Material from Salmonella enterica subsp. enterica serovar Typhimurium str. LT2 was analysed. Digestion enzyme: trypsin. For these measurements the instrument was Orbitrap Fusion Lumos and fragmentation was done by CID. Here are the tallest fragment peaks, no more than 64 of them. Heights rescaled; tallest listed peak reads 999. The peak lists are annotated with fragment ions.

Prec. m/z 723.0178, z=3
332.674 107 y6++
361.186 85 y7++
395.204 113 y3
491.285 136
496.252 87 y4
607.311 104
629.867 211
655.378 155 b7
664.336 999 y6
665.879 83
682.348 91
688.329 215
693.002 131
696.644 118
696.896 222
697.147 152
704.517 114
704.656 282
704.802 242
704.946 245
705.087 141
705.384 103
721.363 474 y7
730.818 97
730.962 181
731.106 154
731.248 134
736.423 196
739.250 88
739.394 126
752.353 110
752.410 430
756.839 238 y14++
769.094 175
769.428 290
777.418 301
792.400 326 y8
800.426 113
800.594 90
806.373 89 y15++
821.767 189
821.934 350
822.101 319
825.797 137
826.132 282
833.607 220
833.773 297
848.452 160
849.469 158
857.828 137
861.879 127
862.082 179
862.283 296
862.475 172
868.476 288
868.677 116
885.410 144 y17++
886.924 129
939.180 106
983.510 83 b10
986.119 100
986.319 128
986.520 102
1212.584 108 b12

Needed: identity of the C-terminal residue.
Arginine, written R.

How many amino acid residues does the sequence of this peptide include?
21 residues long.

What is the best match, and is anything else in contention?
GQVLSAVNDVNDYAGPATGYR
Confidence: almost certain, 99%

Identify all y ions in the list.
y3, y4, y6, y7, y8, y14, y15 and y17.

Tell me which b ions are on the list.
b7, b10 and b12.